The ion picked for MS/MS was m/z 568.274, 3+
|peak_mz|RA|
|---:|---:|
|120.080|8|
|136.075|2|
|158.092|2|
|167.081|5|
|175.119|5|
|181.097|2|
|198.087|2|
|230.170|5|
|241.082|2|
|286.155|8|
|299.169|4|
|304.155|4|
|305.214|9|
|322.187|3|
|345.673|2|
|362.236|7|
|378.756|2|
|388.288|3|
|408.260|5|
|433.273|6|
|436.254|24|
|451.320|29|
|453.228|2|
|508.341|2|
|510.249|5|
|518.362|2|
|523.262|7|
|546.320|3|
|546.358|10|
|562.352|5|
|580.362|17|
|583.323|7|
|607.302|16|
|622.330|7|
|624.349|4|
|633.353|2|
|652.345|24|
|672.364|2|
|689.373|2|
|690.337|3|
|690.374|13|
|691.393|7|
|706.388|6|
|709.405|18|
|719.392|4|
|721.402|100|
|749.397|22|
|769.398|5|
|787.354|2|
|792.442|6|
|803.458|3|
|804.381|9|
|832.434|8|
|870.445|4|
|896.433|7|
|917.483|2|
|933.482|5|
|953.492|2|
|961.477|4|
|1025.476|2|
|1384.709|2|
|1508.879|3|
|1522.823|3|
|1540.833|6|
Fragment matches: 451.320: y(1) +K(+304.21), 580.362: y(2) +E, 709.405: y(3) +E, 953.492: y(5) +PM(+15.99), 436.254: b(1) +(+304.21)-M, 583.323: b(2) +F, 562.352: y(2)-H2O, 691.393: y(3)-H2O, 792.442: y(4)-CH4SO, 652.345: b(3)-H3PO4, 749.397: b(4)-H3PO4, 896.433: b(5)-H3PO4, 1025.476: b(6)-H3PO4, 408.260: a(1), 120.080: imm. F, 305.214: intact tag
Rank 1: (+304.21)-MFS(+79.97)PM(+15.99)EEK(+304.21), high, 99%
PTMs: a TMTpro tag on the N-terminus, phosphorylation on S3, oxidation on M5 and a TMTpro tag on K8
Calculated mass: 1701.8004 Da
Matched intensity: 38%
Backbone bonds with an ion: 6 of 7
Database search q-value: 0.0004
From protein: AF4/FMR2 family member 4 (Aff4, Q9ESC8)
Organism: Mus musculus

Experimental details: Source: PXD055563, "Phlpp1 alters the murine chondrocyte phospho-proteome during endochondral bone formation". The material is from Mus musculus. Conditions of this sample: material: chondrocytes; extract: phosphopeptide enriched (Fe-NTA); fraction: 10. For digestion, trypsin was used. The peptides were measured on Orbitrap Fusion Lumos.